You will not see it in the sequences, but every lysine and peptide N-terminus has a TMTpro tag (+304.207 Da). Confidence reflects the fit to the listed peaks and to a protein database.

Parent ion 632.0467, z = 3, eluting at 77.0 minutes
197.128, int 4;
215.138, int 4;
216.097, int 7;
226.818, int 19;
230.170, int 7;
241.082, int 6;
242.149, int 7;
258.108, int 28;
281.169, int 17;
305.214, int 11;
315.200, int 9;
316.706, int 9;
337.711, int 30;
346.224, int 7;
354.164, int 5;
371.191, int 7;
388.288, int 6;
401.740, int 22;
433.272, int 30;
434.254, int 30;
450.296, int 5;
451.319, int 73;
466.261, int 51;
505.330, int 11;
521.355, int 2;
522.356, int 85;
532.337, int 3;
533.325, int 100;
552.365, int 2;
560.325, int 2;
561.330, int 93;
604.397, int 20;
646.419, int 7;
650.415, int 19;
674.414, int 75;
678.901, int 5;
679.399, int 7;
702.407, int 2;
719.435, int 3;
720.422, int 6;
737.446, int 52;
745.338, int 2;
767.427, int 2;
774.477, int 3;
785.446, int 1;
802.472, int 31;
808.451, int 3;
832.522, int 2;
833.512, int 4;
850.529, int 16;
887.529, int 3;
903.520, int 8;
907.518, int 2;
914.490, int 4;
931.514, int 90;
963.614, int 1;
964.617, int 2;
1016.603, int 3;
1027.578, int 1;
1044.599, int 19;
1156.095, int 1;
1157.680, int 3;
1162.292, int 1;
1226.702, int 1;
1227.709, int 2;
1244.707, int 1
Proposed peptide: QQLQEILSQAK (confidence 99%)
Elemental formula: C71[13C]14H146N18[15N]4O25
Monoisotopic mass: 1893.1181 Da
Cleavages seen: 10 of 10
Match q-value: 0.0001
Interpreted peaks:
ion	m/z
b2	561.330
b5	931.514
y2	522.356
b3	674.414
y1	451.319
y4	737.446
b4	802.472
b1	433.272
int(QE)	258.108
b6	1044.599
y3	650.415
y5	850.529
tag ion	305.214
y2-17	505.330
a5	903.520
int(SQ)	216.097
int(QL)	242.149
int(LQE)	371.191
a3	646.419
y4-17	720.422
b5-17	914.490
y4-18	719.435
a6	1016.603
a4	774.477
b7	1157.680
y5-18	832.522
b8-18 iso1	1227.709
b4-17	785.446
b6-17	1027.578
y6	963.614
b8	1244.707
b8-18	1226.702

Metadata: The enzyme used for digestion was trypsin. Data were collected on Orbitrap Fusion Lumos.